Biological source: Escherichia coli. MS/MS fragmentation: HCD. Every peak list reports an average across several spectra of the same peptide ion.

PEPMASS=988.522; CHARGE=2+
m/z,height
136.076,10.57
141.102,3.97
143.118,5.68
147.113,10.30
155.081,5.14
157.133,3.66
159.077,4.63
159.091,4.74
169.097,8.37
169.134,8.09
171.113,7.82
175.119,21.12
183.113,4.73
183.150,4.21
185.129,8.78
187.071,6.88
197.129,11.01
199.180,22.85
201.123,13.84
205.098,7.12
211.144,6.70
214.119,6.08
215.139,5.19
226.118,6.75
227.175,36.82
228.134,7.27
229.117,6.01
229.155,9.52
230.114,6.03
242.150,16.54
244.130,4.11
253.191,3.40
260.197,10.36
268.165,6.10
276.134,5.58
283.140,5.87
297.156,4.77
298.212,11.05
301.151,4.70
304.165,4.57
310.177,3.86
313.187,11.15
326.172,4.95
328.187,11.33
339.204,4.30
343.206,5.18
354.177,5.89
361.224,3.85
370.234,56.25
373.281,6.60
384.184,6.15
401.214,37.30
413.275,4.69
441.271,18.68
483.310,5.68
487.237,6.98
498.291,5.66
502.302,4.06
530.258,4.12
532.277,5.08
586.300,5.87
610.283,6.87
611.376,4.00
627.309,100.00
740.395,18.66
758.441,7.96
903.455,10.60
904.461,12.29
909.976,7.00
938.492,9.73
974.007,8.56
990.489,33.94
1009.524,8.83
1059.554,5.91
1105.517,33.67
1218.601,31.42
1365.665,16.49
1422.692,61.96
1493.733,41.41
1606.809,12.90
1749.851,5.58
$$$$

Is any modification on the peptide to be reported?
Yes. Mods: methylation on E3.

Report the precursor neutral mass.
1975.029 Da, obtained as 2 × (m/z − 1.00728).

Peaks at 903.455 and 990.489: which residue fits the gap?
They sit 87.034 apart, and that matches serine (S) (residue mass 87.032).

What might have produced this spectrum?
1) ILE(me)LAGFLDSYIPEPER | 0.99

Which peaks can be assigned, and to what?
175.119 (y(1)), 304.165 (y(2)), 401.214 (y(3)), 530.258 (y(4)), 627.309 (y(5)), 740.395 (y(6)), 903.455 (y(7)), 990.489 (y(8)), 1105.517 (y(9)), 1218.601 (y(10)), 1365.665 (y(11)), 1422.692 (y(12)), 1493.733 (y(13)), 1606.809 (y(14)), 227.175 (b(2)), 370.234 (b(3)), 611.376 (b(6)), 758.441 (b(7)), 384.184 (y(3)-NH3), 610.283 (y(5)-NH3), 487.237 (y(8)-NH3 2+), 199.180 (a(2)), 157.133 (internal-LA-CO), 183.150 (internal-IP-CO), 185.129 (internal-LA), 201.123 (internal-LD-CO), 205.098 (internal-GF), 211.144 (internal-IP), 229.117 (internal-LD), 242.150 (internal-LAG), 276.134 (internal-AGF), 310.177 (internal-E(me)LA-H2O), 328.187 (internal-E(me)LA), 441.271 (internal-LE(me)LA), 136.076 (imm. Y)

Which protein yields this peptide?
Elongation factor Tu 2 (tufB, P0CE48), residues 189 to 205; number of other genes with the same peptide: 1.

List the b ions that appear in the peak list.
b2, b3, b6 and b7.

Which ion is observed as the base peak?
Ion: y(5). m/z: 627.309. Corresponds to the last 5 residues (PEPER), charge 1+.